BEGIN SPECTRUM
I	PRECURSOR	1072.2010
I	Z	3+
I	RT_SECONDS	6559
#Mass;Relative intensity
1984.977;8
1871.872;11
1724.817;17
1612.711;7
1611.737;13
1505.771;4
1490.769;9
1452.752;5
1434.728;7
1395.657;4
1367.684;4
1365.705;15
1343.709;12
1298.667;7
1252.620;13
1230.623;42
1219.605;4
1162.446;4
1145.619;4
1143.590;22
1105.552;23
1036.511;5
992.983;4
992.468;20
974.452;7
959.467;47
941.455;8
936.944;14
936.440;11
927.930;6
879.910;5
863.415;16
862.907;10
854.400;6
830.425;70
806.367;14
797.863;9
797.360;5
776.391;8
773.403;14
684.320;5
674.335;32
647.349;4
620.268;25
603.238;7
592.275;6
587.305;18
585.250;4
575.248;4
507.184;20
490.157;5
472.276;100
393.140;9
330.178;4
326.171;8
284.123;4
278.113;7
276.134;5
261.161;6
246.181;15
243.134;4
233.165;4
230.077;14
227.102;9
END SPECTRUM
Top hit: DNYNIPLIHADESELFLSALEGVSDPEVK, probability 99%
Modified residues: none | Elemental formula: C143H220N34O50 | Theoretical neutral mass: 3213.5718 Da | Mass error: +2.9 ppm | Backbone bonds with an ion: 17 of 28 | Protein match: GMP synthase [glutamine-hydrolyzing] (guaA, A1B8B9) | Taxon: Paracoccus denitrificans | Order not shown by the fragments: D1-N2, P6-E12, S13-E14, A19-L20, P26-E27, V28-K29
Fragment annotation: 227.102 (internal PE), 230.077 (b2), 233.165 (internal LF-CO), 243.134 (internal EL), 246.181 (y2), 261.161 (internal LF), 278.113 (internal NY), 326.171 (internal PEV), 393.140 (b3), 472.276 (y4), 490.157 (b4-NH3), 507.184 (b4), 587.305 (y5), 592.275 (a5), 603.238 (b5-NH3), 620.268 (b5), 647.349 (internal PLIHAD), 674.335 (y6), 773.403 (y7), 797.360 (b14-H2O^2), 797.863 (b14-H2O^2+i), 806.367 (b14^2), 830.425 (y8), 854.400 (b15-NH3^2), 862.907 (b15^2), 863.415 (b15^2+i), 927.930 (b16-NH3^2), 936.440 (b16^2), 936.944 (b16^2+i), 941.455 (y9-H2O), 959.467 (y9), 992.983 (b17^2), 1036.511 (b18^2), 1143.590 (y11), 1230.623 (y12), 1343.709 (y13), 1395.657 (b12), 1490.769 (y14), 1611.737 (b14), 1724.817 (b15), 1871.872 (b16), 1984.977 (b17)

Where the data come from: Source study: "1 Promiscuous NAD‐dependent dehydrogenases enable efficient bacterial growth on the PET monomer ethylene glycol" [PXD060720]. The sample material stems from Paracoccus denitrificans SD1. Protease used: trypsin. Spectra were acquired by HCD fragmentation; the instrument was Orbitrap Exploris 480.